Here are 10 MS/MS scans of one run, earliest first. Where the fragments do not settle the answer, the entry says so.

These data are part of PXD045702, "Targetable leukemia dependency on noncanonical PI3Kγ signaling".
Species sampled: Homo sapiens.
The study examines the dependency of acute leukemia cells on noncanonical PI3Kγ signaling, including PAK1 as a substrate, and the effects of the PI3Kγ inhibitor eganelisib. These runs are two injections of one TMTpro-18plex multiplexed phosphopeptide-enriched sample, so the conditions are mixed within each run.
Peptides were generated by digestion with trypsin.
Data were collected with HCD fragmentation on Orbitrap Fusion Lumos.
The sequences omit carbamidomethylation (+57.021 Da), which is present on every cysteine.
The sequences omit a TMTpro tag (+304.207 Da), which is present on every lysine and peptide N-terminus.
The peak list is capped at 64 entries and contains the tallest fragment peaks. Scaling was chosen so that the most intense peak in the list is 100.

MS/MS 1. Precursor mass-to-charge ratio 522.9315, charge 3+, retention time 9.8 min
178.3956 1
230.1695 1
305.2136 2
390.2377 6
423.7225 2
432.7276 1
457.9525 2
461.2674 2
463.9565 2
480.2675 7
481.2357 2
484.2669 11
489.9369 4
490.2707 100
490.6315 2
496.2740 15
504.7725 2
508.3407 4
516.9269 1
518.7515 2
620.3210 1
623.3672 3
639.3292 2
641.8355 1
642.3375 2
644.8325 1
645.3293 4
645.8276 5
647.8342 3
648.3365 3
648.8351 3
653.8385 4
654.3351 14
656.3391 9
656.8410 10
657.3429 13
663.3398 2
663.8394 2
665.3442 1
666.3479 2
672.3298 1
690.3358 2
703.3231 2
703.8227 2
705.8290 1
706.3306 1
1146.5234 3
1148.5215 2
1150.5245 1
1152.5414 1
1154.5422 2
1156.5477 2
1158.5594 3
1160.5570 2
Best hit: SS[+79.9663]NDRDGK
Probability: 50%
Lower-ranked matches: S[+79.9663]SNDRDGK 50%
The peaks do not settle the modification site.
Taxon: Homo sapiens | Measured neutral mass: 1565.773 Da
Ion assignments for the leading candidate: whole tag 305.2136; y4^2 390.2377; b5-H3PO4^2 423.7225; b2-H3PO4 461.2674; b6-H3PO4^2 481.2357; parent-H3PO4^3 490.2707; y6^2 504.7725; y2 508.3407; parent-H2O^3 516.9269; y3 623.3672; b4-H3PO4 690.3358

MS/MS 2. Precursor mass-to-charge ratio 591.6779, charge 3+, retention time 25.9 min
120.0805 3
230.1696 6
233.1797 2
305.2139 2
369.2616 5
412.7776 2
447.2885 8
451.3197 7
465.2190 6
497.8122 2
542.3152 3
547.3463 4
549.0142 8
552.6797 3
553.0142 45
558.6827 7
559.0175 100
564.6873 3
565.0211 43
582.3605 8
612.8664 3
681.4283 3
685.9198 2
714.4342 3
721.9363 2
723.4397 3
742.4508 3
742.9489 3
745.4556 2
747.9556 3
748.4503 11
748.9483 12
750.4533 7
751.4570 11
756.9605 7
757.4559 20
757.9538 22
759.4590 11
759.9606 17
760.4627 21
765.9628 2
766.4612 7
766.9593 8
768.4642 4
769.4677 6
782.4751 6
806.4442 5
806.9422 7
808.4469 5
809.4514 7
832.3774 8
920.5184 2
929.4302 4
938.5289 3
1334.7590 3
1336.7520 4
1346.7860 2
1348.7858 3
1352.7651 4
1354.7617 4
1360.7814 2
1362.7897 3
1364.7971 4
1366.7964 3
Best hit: KSS[+79.9663]TVMK
Probability: 95%
Lower-ranked matches: none
Mass error: +1.7 ppm | Taxon: Homo sapiens | Measured neutral mass: 1772.012 Da
Ion assignments: whole tag 305.2139; b1^2 369.2616; b2^2 412.7776; b3-H3PO4^2 447.2885; y1 451.3197; b4-H3PO4^2 497.8122; b5-H3PO4^2 547.3463; parent-H3PO4^3 559.0175; y2 582.3605; b6-H3PO4^2 612.8664; y3 681.4283; y4 782.4751; y6-H3PO4 938.5289

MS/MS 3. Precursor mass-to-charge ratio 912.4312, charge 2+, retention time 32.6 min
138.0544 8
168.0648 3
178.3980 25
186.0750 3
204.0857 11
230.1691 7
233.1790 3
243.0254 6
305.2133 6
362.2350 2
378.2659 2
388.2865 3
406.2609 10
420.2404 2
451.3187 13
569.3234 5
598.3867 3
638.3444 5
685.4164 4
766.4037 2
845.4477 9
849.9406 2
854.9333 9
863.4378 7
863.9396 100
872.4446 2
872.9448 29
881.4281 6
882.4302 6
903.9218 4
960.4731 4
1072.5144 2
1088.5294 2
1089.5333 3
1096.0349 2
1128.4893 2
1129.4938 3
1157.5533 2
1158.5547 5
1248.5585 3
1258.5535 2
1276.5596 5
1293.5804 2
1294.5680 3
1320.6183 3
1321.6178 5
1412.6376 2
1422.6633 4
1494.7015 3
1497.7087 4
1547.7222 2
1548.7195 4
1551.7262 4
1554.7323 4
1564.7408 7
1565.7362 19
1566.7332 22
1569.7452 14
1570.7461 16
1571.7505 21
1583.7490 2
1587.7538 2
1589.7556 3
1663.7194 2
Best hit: TYS[+79.9663]QDCSFK
Probability: 99%
Lower-ranked matches: none
Mass error: +1.1 ppm | Taxon: Homo sapiens | Measured neutral mass: 1822.848 Da
Ion assignments: whole tag 305.2133; a1 378.2659; b1 406.2609; y1 451.3187; b2 569.3234; y2 598.3867; b3-H3PO4 638.3444; y3 685.4164; b4-H3PO4 766.4037; y4 845.4477; parent-H3PO4^2 863.4378; b5-H3PO4 881.4281; b5-H3PO4+i 882.4302; parent-NH3^2 903.9218; y5 960.4731; y6 1088.5294; b7-H3PO4 1128.4893; b7-H3PO4+i 1129.4938; y7-H3PO4 1157.5533; y8-H3PO4 1320.6183

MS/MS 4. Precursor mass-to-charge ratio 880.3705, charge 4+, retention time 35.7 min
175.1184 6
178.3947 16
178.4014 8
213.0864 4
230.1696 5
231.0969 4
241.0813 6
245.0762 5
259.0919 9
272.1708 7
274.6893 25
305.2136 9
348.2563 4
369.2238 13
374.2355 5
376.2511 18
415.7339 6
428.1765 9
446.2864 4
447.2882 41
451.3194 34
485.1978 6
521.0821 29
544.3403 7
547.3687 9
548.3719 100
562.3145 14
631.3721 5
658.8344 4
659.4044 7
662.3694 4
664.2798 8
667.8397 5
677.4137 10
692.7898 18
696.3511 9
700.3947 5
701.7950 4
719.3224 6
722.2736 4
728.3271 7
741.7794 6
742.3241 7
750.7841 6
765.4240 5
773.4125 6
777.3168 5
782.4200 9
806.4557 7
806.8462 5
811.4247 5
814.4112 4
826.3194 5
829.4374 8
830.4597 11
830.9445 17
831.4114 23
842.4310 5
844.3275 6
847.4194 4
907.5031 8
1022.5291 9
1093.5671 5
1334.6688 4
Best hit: AAPSS[+79.9663]EGDS[+79.9663]CDGVEATEGPGSADTEEPK
Probability: 95%
Lower-ranked matches: none
Mass error: -2.4 ppm | Taxon: Homo sapiens | Measured neutral mass: 3517.453 Da
Ion assignments: int(TE-H2O) 213.0864; int(TE) 231.0969; int(EE-H2O) 241.0813; int(EE) 259.0919; y2^2 274.6893; whole tag 305.2136; a1 348.2563; b1 376.2511; int(PGSAD) 428.1765; b2 447.2882; y1 451.3194; b3 544.3403; y2 548.3719; b4 631.3721; y10-H2O^2 658.8344; y3-H2O 659.4044; y10^2 667.8397; y3 677.4137; y11^2 696.3511; b5-H3PO4 700.3947; y4 806.4557; b6-H3PO4 829.4374; y5 907.5031; y6 1022.5291; y7 1093.5671; y10 1334.6688

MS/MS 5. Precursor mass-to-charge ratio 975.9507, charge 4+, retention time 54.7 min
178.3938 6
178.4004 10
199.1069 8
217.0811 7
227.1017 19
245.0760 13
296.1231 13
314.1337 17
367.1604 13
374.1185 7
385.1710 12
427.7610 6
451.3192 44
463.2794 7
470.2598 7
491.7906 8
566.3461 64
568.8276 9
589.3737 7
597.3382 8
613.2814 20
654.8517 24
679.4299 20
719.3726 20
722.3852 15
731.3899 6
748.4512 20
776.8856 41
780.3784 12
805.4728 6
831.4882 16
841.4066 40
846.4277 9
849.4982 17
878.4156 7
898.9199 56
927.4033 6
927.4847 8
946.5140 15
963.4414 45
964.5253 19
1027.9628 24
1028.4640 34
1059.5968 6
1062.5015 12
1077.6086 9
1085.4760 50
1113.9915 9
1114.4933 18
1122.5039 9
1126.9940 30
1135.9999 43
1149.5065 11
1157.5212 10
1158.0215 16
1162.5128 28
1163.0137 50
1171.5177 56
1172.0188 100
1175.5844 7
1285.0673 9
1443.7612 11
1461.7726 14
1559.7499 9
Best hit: GARPPAAGPGGDEDEDEEDTAPESALDTS[+79.9663]LDK
Probability: 98%
Lower-ranked matches: none
Mass error: +0.5 ppm | Taxon: Homo sapiens | Measured neutral mass: 3899.774 Da
Ion assignments: int(PE-CO) 199.1069; int(DT) 217.0811; int(PE) 227.1017; int(DE) 245.0760; int(PES-H2O) 296.1231; int(PES) 314.1337; int(EDE) 374.1185; int(DTAP) 385.1710; b6^2 427.7610; y1 451.3192; b7^2 463.2794; b8^2 491.7906; y2 566.3461; b10^2 568.8276; b3 589.3737; b11^2 597.3382; int(PESALD) 613.2814; b12^2 654.8517; y3 679.4299; b13^2 719.3726; y11-H3PO4^2 731.3899; y4-H3PO4 748.4512; b14^2 776.8856; y11^2 780.3784; b15^2 841.4066; y4 846.4277; y5-H3PO4 849.4982; b16^2 898.9199; b17^2 963.4414; y6-H3PO4 964.5253; b18^2 1027.9628; b18^2+i 1028.4640; y6 1062.5015; y7-H3PO4 1077.6086; b19^2 1085.4760; b20-H2O^2 1126.9940; b20^2 1135.9999; b21-H2O^2 1162.5128; b21-NH3^2 1163.0137; b21^2 1171.5177; b21^2+i 1172.0188; y7 1175.5844; y11-H3PO4 1461.7726; y11 1559.7499

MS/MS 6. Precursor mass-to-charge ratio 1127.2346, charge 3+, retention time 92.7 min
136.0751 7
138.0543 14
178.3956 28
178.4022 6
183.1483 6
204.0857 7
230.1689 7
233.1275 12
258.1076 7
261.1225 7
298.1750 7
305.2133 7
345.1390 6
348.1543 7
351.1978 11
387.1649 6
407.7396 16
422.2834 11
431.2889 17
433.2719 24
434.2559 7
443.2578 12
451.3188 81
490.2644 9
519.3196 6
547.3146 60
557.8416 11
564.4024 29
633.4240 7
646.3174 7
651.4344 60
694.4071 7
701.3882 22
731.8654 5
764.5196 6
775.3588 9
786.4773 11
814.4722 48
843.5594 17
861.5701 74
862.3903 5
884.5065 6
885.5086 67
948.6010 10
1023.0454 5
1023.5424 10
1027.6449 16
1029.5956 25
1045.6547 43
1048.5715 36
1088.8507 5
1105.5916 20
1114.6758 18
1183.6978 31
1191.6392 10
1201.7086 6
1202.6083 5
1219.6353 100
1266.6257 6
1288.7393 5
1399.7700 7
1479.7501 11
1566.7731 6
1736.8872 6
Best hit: QNPGLAYGNPYSGIQESSS[+79.9663]PSPLSIK
Probability: 90%
Lower-ranked matches: none
Mass error: -5.2 ppm | Taxon: Homo sapiens | Measured neutral mass: 3378.682 Da
Ion assignments: Y immonium 136.0751; int(PY-CO) 233.1275; int(QE) 258.1076; int(PY) 261.1225; int(SPL) 298.1750; whole tag 305.2133; int(QES) 345.1390; int(PYS) 348.1543; y5-H2O^2 422.2834; y5^2 431.2889; b1 433.2719; y1 451.3188; a2 519.3196; b2 547.3146; y8-H3PO4^2 557.8416; y2 564.4024; y3-H2O 633.4240; int(PYSGIQ) 646.3174; y3 651.4344; b4 701.3882; y4 764.5196; a5 786.4773; b5 814.4722; y5-H2O 843.5594; y5 861.5701; b6 885.5086; y6 948.6010; y7-H2O 1027.6449; y7 1045.6547; b7 1048.5715; b8 1105.5916; y8-H3PO4 1114.6758; a9 1191.6392; y9-H3PO4 1201.7086; b9-NH3 1202.6083; b9 1219.6353; y10-H3PO4 1288.7393; b11 1479.7501; b12 1566.7731; b14 1736.8872

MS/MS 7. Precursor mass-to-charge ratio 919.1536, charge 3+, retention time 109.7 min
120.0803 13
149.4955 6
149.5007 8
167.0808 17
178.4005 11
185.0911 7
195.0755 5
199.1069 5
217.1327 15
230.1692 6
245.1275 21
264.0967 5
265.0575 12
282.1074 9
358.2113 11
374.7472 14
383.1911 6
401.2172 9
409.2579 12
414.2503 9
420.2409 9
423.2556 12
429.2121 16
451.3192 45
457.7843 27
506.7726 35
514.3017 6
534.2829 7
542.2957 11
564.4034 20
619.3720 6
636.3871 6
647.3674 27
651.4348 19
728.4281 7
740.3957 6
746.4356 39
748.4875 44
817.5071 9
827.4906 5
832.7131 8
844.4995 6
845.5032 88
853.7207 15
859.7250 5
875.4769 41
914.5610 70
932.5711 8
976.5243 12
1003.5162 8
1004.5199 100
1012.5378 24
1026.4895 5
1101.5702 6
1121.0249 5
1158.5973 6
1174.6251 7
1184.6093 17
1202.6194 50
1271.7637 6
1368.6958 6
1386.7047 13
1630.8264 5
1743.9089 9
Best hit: DGGLVEEPTPSPFLPS[+79.9663]PSLK
Probability: 99%
Lower-ranked matches: none
Mass error: +0.4 ppm | Taxon: Homo sapiens | Measured neutral mass: 2754.439 Da
Ion assignments: F immonium 120.0803; int(PS-H2O) 167.0808; int(PS) 185.0911; int(PT) 199.1069; int(PF-CO) 217.1327; int(PF) 245.1275; int(PS[+79.9663]) 265.0575; int(PFL) 358.2113; y4^2 374.7472; int(PTPS) 383.1911; y5-H3PO4^2 409.2579; b1 420.2409; int(PSPF) 429.2121; y1 451.3192; y6-H3PO4^2 457.7843; y6^2 506.7726; b3 534.2829; int(PSPFL) 542.2957; y2 564.4034; a4 619.3720; y9-H3PO4^2 636.3871; b4 647.3674; y3 651.4348; b5-H2O 728.4281; b5 746.4356; y4 748.4875; y5-H3PO4 817.5071; b6 875.4769; y6-H3PO4 914.5610; a7 976.5243; b7 1004.5199; y6 1012.5378; b8 1101.5702; a9 1174.6251; b9-H2O 1184.6093; b9 1202.6194; y9-H3PO4 1271.7637; b11-H2O 1368.6958; b11 1386.7047; b13 1630.8264; b14 1743.9089

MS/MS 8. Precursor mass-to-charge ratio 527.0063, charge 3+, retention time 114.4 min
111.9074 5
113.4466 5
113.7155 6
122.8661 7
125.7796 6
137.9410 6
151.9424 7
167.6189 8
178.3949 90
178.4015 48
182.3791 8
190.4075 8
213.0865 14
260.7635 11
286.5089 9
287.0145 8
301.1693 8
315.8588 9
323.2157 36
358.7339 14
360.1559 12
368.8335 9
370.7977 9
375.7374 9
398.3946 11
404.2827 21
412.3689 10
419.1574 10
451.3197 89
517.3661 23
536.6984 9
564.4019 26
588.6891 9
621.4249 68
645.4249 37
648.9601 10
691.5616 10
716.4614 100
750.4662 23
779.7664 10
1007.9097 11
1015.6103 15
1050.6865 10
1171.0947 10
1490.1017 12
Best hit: VLQALEGLK
Probability: 99%
Lower-ranked matches: none
Mass error: -2.0 ppm | Taxon: Homo sapiens | Measured neutral mass: 1577.997 Da
Ion assignments: y4^2 375.7374; b1 404.2827; y1 451.3197; b2 517.3661; y2 564.4019; y3 621.4249; b3 645.4249; b4 716.4614; y4 750.4662; b7 1015.6103

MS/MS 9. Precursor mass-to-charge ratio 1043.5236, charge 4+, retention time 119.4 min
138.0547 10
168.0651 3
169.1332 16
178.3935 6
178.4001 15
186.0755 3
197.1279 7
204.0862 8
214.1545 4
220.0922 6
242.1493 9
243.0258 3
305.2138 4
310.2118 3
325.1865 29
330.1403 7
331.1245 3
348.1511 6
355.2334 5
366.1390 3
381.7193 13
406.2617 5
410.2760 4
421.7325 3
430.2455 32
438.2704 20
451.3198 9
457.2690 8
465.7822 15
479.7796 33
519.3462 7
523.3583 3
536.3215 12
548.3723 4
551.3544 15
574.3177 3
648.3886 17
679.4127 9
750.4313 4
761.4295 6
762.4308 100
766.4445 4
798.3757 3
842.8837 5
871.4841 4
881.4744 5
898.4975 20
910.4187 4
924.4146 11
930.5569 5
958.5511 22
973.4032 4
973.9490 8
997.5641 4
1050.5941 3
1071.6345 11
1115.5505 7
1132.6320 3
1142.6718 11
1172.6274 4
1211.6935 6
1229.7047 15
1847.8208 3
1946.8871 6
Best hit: TLENPVLASPPKEDEDGAS[+79.9663]EENYVPVQLLQSN
Probability: 60%
Lower-ranked matches: TLENPVLASPPKEDEDGASEENY[+79.9663]VPVQLLQSN 30%
The peaks do not settle the modification site.
Taxon: Homo sapiens | Measured neutral mass: 4170.065 Da
Ion assignments for the leading candidate: y2 220.0922; whole tag 305.2138; int(PVL) 310.2118; int(PVQ) 325.1865; y3-H2O 330.1403; y3-NH3 331.1245; y3 348.1511; int(QLL) 355.2334; b1 406.2617; int(PVQL) 438.2704; b2 519.3462; int(PVQLL) 551.3544; y5 574.3177; b3 648.3886; int(PVQLLQ) 679.4127; b4 762.4308; int(PPKED) 871.4841; y8-NH3 881.4744; y8 898.4975; a6 930.5569; b6 958.5511; y9 997.5641; b14^2 1050.5941; b7 1071.6345; b8 1142.6718; b16^2 1172.6274; b9-H2O 1211.6935; b9 1229.7047

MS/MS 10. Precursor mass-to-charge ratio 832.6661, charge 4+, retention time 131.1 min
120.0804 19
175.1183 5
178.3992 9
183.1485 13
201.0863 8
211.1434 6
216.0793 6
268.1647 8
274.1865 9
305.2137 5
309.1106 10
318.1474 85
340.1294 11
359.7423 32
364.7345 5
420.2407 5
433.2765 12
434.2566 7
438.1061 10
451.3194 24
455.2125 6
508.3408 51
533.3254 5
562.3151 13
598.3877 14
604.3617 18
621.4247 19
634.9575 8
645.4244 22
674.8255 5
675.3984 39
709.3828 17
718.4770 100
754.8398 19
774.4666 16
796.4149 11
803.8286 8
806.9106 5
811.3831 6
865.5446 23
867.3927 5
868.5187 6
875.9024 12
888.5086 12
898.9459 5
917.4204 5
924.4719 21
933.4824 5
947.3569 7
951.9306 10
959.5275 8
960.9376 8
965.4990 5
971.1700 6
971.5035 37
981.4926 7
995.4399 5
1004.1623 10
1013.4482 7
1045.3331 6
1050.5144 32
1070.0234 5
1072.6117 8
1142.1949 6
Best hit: EQFSQGS[+79.9663]PSNCLETSLAEIFPLGK
Probability: 90%
Lower-ranked matches: EQFSQGSPS[+79.9663]NCLETSLAEIFPLGK 5%
The peaks do not settle the modification site.
Mass error: -1.1 ppm | Taxon: Homo sapiens | Measured neutral mass: 3326.635 Da
Ion assignments for the leading candidate: F immonium 120.0804; int(PL-CO) 183.1485; int(AE) 201.0863; int(PL) 211.1434; int(PLG) 268.1647; whole tag 305.2137; y4^2 359.7423; y5^2 433.2765; b1 434.2566; y1 451.3194; y2 508.3408; b2 562.3151; y3 621.4247; b3 709.3828; y4 718.4770; b4 796.4149; y5 865.5446; b5 924.4719; b6 981.4926; b7-H3PO4 1050.5144